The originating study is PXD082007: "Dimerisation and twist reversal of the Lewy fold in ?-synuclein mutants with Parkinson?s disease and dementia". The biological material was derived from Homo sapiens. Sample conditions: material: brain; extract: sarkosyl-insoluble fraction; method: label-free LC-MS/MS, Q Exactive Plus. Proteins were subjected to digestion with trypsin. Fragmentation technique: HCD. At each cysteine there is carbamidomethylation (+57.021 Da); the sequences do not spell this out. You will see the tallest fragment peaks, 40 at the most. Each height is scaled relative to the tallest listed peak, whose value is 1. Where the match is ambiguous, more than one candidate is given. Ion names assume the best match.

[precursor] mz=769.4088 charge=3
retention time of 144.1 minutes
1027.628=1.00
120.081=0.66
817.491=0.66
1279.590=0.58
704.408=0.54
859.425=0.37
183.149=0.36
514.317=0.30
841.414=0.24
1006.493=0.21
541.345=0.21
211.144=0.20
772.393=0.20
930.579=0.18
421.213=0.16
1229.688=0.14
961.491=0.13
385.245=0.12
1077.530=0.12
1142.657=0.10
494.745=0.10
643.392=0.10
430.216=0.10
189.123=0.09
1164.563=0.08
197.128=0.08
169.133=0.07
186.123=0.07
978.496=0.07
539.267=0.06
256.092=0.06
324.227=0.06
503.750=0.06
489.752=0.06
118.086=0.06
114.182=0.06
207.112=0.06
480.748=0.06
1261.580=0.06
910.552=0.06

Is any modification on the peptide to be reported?
No reportable modification.

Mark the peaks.
m/z 118.086: y1
m/z 120.081: immonium F
m/z 169.133: int(PV-CO)
m/z 183.149: int(PI-CO)
m/z 186.123: a2
m/z 189.123: y2
m/z 197.128: int(PV)
m/z 211.144: int(PI)
m/z 324.227: int(PIL)
m/z 385.245: y4
m/z 421.213: b8-H2O^2
m/z 430.216: b8^2
m/z 494.745: b9-H2O^2
m/z 503.750: b9^2
m/z 514.317: y9^2
m/z 539.267: b10^2
m/z 541.345: y5
m/z 643.392: int(PILYR)
m/z 704.408: y6
m/z 772.393: b7
m/z 817.491: y7
m/z 841.414: b8-H2O
m/z 859.425: b8
m/z 930.579: y8
m/z 961.491: b17^2
m/z 978.496: a9
m/z 1006.493: b9
m/z 1027.628: y9
m/z 1077.530: b10
m/z 1142.657: y10
m/z 1164.563: b11
m/z 1229.688: y11
m/z 1261.580: b12-H2O
m/z 1279.590: b12

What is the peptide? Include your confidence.
- NVRTATESFASDPILYRPVAV - high, 99%

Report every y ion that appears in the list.
y1, y2, y4, y5, y6, y7, y8, y9, y10 and y11.

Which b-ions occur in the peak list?
b7, b8, b9, b10, b11, b12 and b17.

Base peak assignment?
m/z 1027.628 represents y9, namely the last 9 residues (PILYRPVAV), charge 1+.

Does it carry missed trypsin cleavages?
n = 1; after R3.